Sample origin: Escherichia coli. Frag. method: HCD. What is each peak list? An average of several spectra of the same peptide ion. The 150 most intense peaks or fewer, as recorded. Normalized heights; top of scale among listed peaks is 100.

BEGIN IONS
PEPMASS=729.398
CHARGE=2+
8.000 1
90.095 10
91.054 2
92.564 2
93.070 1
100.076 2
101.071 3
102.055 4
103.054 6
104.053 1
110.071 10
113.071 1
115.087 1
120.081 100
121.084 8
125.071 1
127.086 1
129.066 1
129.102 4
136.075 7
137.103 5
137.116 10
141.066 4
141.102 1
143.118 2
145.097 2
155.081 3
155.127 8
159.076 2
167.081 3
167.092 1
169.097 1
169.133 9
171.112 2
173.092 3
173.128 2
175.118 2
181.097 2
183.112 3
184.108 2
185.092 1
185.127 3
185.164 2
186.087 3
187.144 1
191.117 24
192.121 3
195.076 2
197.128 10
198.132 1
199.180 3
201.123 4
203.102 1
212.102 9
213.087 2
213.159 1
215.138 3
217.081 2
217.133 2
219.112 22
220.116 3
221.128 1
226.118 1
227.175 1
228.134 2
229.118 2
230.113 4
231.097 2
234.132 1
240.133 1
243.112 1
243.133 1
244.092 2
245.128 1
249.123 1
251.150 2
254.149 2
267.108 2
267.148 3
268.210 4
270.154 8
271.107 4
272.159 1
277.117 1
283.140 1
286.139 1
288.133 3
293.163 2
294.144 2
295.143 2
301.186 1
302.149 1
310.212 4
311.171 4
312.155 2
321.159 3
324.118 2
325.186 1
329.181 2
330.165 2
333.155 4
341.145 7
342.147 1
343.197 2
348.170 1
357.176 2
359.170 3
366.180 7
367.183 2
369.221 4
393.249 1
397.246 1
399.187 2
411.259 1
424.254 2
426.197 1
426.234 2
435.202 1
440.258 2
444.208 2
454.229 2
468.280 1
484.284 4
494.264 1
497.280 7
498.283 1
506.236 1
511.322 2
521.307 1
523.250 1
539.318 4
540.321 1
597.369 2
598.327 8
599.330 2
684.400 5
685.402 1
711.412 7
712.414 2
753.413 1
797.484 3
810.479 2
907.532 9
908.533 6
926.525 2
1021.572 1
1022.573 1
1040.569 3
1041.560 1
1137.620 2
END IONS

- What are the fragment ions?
  y1 +K[Label:13C(6)15N(2)] = 155.127, y2 +D = 270.154, y3 +V = 369.221, y4 +A = 440.258, y5 +G = 497.280, y6 +T = 598.327, y7 +L = 711.412, y8 +V = 810.479, y9 +P = 907.532, y10 +N = 1021.572, b2 +AF = 219.112, b3 +F = 366.180, y1-H2O = 137.116, b3-H2O = 348.170, a2 = 191.117, GA-CO internal = 101.071, GA internal = 129.066, TG-H2O internal = 141.066, AV-CO internal = 143.118, TG internal = 159.076, PV-CO internal = 169.133, AV internal = 171.112, NP-CO internal = 184.108, VL-CO internal = 185.164, AN internal = 186.087, LT-CO internal = 187.144, PV internal = 197.128, NP internal = 212.102, VL internal = 213.159, LT internal = 215.138, GAV internal = 228.134, TGA internal = 230.113, LTG-H2O internal = 254.149, FF-CO internal = 267.148, LTG internal = 272.159, ANP internal = 283.140, AVD internal = 286.139, FF internal = 295.143, PVL internal = 310.212, NPV internal = 311.171, TGAV internal = 329.181, FAN internal = 333.155, LTGA internal = 343.197, PVLT internal = 411.259, NPVL internal = 424.254, PVLTG internal = 468.280, PVLTGA internal = 539.318, immonium F = 120.081, immonium F isotope = 121.084, a2 isotope = 192.121, PV internal isotope = 198.132, b2 isotope = 220.116, b3 isotope = 367.183, y5 isotope = 498.283, PVLTGA internal isotope = 540.321, y6 isotope = 599.330, y7 isotope = 712.414, y9 isotope = 908.533, y10 isotope = 1022.573

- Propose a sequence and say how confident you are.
  AFFANPVLTGAVDK[Label:13C(6)15N(2)]
Posterior probability: 99%

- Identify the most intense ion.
  The peak at m/z 120.081 comes from immonium F, that is, the immonium ion of phenylalanine.